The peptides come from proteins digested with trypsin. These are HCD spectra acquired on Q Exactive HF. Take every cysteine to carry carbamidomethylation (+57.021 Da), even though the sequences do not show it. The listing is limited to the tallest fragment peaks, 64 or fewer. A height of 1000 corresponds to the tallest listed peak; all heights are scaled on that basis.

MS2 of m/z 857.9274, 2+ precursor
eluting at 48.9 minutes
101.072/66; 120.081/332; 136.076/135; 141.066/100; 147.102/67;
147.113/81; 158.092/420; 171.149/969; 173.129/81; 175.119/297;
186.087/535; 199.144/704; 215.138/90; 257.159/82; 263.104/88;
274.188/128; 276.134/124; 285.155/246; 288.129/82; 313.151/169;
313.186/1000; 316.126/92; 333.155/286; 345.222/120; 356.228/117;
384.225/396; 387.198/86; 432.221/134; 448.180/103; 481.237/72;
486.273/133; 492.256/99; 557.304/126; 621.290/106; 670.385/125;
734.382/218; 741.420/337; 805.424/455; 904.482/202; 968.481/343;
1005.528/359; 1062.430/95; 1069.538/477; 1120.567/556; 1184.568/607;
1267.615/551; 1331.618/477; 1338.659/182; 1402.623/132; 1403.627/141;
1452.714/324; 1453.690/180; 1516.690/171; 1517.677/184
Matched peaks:
120.081  F immonium
136.076  Y immonium
158.092  y1-NH3
171.149  a2
175.119  y1
186.087  internal NA
199.144  b2
257.159  y2-NH3
263.104  internal FD
274.188  y2
285.155  internal VNA
313.186  b3
333.155  internal NAF
345.222  y3
356.228  a4
384.225  b4
432.221  internal VNAF
448.180  internal NAFD
492.256  y4
557.304  y5-CH4SO
670.385  y6-CH4SO
734.382  y6
741.420  y7-CH4SO
805.424  y7
904.482  y8-CH4SO
968.481  y8
1005.528  y9-CH4SO
1069.538  y9
1120.567  y10-CH4SO
1184.568  y10
1331.618  y11
1338.659  y12-CH4SO
1452.714  y13-CH4SO
1516.690  y13
Candidate: VVNAFDTYALEM[Oxidation]AVR
Probability correct: 99%
Not ruled out: none in contention
Formula: C76H119N19O24S
Mass error: +0.4 ppm
Share of listed intensity explained: 81%
Bonds covered: 12 of 14
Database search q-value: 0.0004
Measured neutral mass: 1713.840 Da